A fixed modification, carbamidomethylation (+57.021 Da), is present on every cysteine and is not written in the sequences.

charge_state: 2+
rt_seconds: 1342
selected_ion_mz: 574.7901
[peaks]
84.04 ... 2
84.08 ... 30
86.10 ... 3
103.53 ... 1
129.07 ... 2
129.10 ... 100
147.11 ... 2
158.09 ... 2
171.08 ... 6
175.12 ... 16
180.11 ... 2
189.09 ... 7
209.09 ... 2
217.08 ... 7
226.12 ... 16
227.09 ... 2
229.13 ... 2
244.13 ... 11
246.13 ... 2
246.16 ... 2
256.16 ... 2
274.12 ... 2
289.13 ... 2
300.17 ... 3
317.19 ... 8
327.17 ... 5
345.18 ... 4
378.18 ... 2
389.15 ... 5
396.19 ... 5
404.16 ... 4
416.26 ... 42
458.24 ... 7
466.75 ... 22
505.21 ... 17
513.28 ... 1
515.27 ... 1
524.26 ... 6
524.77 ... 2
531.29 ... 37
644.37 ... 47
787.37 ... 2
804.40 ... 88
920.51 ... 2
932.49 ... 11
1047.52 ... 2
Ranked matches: {"TDKCIDVAAR": "99%"}
Modifications: only the fixed ones
Elemental formula: C46H81N15O17S
Theoretical neutral mass: 1147.5656 Da
Precursor error: +0.1 ppm
Share of listed intensity explained: 73%
Source protein: C-type lectin domain-containing protein (DPMN_160542, A0A9D4ENN9)
Position in protein: 323-332
Species: Dreissena polymorpha
Annotation: 84.08 = K-NH3 immonium, 86.10 = L/I immonium, 158.09 = y1-NH3, 175.12 = y1, 189.09 = a2, 217.08 = b2, 229.13 = y2-NH3, 244.13 = internal DK, 246.13 = internal CI-CO, 246.16 = y2, 274.12 = internal CI, 289.13 = internal KC, 300.17 = y3-NH3, 317.19 = y3, 327.17 = b3-H2O, 345.18 = b3, 389.15 = internal CID, 404.16 = internal DKC, 416.26 = y4, 458.24 = y8-NH3++, 466.75 = y8++, 505.21 = b4, 513.28 = y5-H2O, 515.27 = y9-H2O++, 524.26 = y9++, 531.29 = y5, 644.37 = y6, 787.37 = y7-NH3, 804.40 = y7, 932.49 = y8, 1047.52 = y9

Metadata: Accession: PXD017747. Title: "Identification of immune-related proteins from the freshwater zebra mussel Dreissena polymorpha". The origin of the sample is Dreissena polymorpha. Protease for the digest: trypsin. The data come from Q Exactive HF.